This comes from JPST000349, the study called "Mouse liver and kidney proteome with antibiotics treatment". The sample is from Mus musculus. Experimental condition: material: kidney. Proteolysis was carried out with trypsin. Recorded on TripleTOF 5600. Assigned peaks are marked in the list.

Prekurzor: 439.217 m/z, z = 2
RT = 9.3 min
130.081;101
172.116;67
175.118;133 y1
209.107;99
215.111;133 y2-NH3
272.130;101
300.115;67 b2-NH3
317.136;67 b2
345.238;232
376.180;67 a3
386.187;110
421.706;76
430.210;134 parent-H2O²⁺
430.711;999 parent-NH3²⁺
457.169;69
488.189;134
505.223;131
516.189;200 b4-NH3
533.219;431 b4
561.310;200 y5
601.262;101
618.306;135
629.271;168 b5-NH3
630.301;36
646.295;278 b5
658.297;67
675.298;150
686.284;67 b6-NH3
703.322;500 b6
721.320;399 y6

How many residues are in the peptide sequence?
Residues: 7.

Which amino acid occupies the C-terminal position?
Arginine (R).

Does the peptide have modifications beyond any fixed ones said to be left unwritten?
Yes. Present: carbamidomethylation on C2.

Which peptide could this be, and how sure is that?
RC[Carbamidomethyl]SEIGR
Conf.: 0.95
Could also be: none close

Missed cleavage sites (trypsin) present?
1 left uncut: after R1.

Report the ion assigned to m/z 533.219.
The ion b4 gives the peak at m/z 533.219; it corresponds to the first 4 residues (RCSE), charge 1+.

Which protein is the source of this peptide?
Glutathione hydrolase 1 proenzyme (Ggt1, Q60928), residues 48 to 54.